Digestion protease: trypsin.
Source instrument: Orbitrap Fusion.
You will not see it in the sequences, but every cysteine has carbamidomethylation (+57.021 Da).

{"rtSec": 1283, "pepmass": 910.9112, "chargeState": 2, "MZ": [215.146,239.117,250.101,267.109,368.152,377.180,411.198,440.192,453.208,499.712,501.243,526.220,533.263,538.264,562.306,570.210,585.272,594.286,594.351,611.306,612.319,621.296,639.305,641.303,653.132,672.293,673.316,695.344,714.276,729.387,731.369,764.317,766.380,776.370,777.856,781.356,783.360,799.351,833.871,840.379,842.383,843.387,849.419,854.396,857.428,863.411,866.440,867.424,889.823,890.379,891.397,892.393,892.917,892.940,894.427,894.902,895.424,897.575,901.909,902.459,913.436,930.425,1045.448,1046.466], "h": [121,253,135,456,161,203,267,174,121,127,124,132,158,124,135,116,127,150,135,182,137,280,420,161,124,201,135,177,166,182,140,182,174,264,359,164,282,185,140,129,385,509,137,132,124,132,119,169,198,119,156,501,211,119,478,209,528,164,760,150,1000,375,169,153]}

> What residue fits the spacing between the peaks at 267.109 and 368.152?
With a residue mass of 101.048, threonine (T) matches the gap of 101.043.

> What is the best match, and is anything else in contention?
- HETASIHDFSYGVSDR, high

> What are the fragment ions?
377.180  y3
533.263  y5
783.360  y7
930.425  y8
1045.448  y9
777.856  y14^2
842.383  y15^2
267.109  b2
368.152  b3
526.220  b5
639.305  b6
776.370  b7
891.397  b8
833.871  y15-NH3^2
621.296  b6-H2O
239.117  a2
611.306  a6
901.909  precursor-H2O^2
453.208  int SIHD

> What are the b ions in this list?
b2, b3, b5, b6, b7 and b8.

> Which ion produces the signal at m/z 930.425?
m/z 930.425 is due to y8, that is, the last 8 residues (FSYGVSDR), charge 1+.

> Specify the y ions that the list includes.
y3, y5, y7, y8, y9, y14 and y15.